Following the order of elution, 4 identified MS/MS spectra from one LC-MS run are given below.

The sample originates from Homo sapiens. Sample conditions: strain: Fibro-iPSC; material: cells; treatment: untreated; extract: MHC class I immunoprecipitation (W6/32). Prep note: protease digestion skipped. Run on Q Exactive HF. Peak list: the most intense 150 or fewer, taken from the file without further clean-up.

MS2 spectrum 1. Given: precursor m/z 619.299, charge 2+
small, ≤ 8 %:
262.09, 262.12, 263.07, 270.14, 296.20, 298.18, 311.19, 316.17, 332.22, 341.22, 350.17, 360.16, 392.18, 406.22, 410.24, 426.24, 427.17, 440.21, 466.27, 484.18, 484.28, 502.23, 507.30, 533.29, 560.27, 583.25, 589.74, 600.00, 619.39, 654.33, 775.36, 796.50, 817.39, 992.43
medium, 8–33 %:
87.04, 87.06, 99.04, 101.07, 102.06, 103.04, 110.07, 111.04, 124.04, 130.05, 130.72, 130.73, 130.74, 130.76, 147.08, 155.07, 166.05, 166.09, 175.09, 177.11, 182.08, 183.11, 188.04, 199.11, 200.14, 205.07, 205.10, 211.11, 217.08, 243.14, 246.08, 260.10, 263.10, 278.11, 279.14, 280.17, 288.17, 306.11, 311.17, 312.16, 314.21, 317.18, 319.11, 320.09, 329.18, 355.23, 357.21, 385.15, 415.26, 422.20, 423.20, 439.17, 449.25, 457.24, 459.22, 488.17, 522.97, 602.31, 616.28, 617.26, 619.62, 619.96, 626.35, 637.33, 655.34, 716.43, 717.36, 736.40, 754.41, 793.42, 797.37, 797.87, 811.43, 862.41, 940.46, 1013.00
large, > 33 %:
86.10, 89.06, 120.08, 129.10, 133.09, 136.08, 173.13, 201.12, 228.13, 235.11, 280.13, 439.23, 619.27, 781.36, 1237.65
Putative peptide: QVTQPTVGM(ox)NF
Confidence in the match: 99%
Molecular formula: C53H84N14O18S; Calculated monoisotopic mass: 1236.5809 Da; Share of listed intensity explained: 30%
Assigned peaks:
N immonium 87.06
a1 101.07
F immonium 120.08
y1 166.09
a2 200.14
b2-NH3 211.11
b2 228.13
y2-H2O 262.12
y2-NH3 263.10
y2 280.13
int PTV-H2O 280.17
int PTV 298.18
b3-H2O 311.17
b3-NH3 312.16
int GM(ox)N 319.11
b3 329.18
int VTQP 426.24
y3 427.17
b4-H2O 439.23
b4-NH3 440.21
b4 457.24
y4 484.18
int PTVGM(ox) 502.23
y5 583.25
int PTVGM(ox)N 616.28
b6-H2O 637.33
b6 655.34
y7-CH4SO 717.36
b7-H2O 736.40
b7 754.41
y7 781.36
b8-H2O 793.42
b8 811.43
b9-H2O 940.46

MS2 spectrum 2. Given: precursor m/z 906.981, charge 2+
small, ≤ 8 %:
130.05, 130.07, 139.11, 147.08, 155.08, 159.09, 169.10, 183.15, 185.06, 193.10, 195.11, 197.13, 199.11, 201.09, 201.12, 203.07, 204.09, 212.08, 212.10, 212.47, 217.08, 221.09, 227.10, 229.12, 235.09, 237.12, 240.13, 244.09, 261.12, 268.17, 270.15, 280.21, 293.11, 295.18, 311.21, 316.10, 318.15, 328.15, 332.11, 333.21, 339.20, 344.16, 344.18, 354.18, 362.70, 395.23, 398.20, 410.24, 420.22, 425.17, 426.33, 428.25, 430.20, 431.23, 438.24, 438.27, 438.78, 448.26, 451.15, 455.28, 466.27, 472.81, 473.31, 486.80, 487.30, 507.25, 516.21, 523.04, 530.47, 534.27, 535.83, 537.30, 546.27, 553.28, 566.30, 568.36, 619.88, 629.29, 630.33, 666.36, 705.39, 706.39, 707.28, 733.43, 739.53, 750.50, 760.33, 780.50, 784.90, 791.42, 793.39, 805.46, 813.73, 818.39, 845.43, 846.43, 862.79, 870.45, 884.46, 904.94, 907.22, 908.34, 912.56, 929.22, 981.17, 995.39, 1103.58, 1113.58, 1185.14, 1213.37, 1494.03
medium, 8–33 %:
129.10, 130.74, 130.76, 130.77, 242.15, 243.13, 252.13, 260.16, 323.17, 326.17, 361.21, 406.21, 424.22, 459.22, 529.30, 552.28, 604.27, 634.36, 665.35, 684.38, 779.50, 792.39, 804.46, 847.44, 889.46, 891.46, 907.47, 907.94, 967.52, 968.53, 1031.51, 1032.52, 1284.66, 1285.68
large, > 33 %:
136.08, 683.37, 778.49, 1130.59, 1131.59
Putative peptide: VPAAPTPVAYYPGPATQL
Confidence in the match: 99%
Molecular formula: C86H129N19O24; Calculated monoisotopic mass: 1811.9458 Da; Share of listed intensity explained: 42%
Assigned peaks:
Y immonium 136.08
b2 197.13
int PAA 240.13
y2-H2O 242.15
y2-NH3 243.13
int PGP 252.13
y2 260.16
b3 268.17
int APT 270.15
a4 311.21
int YPG 318.15
int PGPA 323.17
b4 339.20
y3-NH3 344.18
y3 361.21
int PTPV 395.23
int PATQ 398.20
int PGPAT 424.22
int PVAY 431.23
int PAAPT 438.24
int PTPVA 466.27
y5 529.30
b6 537.30
int PGPATQ 552.28
int PGPATQ isotope 553.28
b7 634.36
y7 683.37
y7 isotope 684.38
b8 733.43
b9 804.46
b9 isotope 805.46
b10 967.52
b10 isotope 968.53
b11 1130.59
b11 isotope 1131.59
b13 1284.66

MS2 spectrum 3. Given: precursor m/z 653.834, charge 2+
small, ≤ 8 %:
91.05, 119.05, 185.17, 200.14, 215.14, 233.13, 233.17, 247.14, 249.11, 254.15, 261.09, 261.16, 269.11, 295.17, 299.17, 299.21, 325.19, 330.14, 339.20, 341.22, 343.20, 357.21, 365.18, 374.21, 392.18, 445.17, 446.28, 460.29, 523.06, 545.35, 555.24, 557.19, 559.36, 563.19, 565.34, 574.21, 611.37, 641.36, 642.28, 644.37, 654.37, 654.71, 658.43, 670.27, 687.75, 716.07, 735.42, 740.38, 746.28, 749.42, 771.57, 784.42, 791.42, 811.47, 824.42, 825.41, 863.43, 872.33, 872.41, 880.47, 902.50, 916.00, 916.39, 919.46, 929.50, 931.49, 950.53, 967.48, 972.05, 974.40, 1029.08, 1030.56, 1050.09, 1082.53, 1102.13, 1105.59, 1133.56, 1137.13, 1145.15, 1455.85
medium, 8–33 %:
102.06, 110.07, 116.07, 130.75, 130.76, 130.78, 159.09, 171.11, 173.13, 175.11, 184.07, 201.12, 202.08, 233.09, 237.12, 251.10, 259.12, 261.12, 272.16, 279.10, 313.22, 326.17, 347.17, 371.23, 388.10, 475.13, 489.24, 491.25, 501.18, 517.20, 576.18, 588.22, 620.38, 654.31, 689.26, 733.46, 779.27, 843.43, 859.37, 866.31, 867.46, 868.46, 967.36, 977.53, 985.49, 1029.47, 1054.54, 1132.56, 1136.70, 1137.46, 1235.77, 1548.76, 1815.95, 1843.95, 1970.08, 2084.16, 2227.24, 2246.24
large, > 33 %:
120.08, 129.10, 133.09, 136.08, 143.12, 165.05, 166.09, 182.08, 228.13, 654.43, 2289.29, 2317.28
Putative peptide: NSGADEIGKLFVG
Confidence in the match: 90%
Molecular formula: C57H91N15O20; Calculated monoisotopic mass: 1305.6565 Da; Share of listed intensity explained: 13%
Assigned peaks:
E immonium 102.06
F immonium 120.08
y2 175.11
b2-H2O 184.07
b2 202.08
b4 330.14
b5 445.17
b6-NH3 557.19
b6 574.21
y6 620.38
b7-NH3 670.27
y7 733.46
b9 872.41
b10-H2O 967.48
y9 977.53
b10 985.49
y10-H2O 1030.56
y11 1105.59
b11 1132.56

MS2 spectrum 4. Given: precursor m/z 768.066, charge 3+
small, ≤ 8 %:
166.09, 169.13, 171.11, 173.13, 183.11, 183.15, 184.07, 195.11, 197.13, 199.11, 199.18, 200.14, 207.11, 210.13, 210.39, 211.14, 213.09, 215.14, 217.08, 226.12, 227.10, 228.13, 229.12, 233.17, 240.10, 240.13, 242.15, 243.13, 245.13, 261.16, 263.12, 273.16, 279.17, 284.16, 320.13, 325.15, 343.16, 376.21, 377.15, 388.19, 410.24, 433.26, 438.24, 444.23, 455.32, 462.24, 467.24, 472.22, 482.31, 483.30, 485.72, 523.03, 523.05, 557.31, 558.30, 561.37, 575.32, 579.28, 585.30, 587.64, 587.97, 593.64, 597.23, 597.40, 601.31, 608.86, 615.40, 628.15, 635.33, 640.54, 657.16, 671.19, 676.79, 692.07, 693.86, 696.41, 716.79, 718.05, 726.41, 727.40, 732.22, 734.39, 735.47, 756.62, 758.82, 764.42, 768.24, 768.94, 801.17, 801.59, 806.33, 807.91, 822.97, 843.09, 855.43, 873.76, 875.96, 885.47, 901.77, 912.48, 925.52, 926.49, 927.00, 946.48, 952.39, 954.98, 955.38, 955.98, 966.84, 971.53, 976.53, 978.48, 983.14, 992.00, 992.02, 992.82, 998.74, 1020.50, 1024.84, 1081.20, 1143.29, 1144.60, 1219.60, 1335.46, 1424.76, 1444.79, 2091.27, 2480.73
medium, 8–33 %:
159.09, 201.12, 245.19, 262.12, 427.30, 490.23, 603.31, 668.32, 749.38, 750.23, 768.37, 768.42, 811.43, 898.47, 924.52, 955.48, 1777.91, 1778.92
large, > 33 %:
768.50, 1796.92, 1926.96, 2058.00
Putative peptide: PTGKQLADIGYKTFSTSMMLL
Confidence in the match: 90%
Molecular formula: C103H168N24O31S2; Calculated monoisotopic mass: 2301.1749 Da; Share of listed intensity explained: 28%
Assigned peaks:
a2 171.11
b2 199.11
a3 228.13
y2 245.19
int TSM 320.13
b7 696.41
b8 811.43
b17²⁺ 898.47
b9 924.52
b9 isotope 925.52
b18-H2O²⁺ 954.98
b19-H2O²⁺ 1020.50
b11 1144.60
b17-H2O 1777.91
b17-H2O isotope 1778.92
b18 1926.96
b19 2058.00